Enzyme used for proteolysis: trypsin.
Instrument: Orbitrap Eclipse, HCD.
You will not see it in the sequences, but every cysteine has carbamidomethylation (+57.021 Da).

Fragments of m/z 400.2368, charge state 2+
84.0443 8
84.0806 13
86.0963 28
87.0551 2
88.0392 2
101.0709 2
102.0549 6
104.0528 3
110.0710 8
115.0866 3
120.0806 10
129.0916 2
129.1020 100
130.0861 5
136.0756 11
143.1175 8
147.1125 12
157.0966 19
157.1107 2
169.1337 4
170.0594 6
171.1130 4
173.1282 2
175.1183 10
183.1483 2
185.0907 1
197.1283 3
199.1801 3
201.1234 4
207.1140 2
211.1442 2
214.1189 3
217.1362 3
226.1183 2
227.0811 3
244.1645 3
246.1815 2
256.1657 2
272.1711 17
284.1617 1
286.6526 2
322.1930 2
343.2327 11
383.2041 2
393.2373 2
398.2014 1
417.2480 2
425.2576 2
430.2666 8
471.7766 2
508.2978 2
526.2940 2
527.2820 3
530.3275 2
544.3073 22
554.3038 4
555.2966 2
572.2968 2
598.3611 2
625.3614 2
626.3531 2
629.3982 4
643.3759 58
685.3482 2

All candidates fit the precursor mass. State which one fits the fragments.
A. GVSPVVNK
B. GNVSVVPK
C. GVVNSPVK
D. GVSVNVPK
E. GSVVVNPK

Chosen: C (GVVNSPVK). Count of matched b and y ions: 4 for A, 3 for B, 9 for C, 6 for D and 2 for E.

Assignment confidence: 99%
Ions assigned: 147.1125 y1, 246.1815 y2, 343.2327 y3, 430.2666 y4, 544.3073 y5, 643.3759 y6, 322.1930 y6 2+, 157.0966 b2, 256.1657 b3, 130.0861 y1-NH3, 526.2940 y5-H2O, 527.2820 y5-NH3, 625.3614 y6-H2O, 626.3531 y6-NH3, 129.1020 a2, 169.1337 int(PV-CO), 185.0907 int(SP), 197.1283 int(PV), 214.1189 int(VN), 284.1617 int(SPV), 398.2014 int(VNSP), 84.0806 immonium K-NH3, 87.0551 immonium N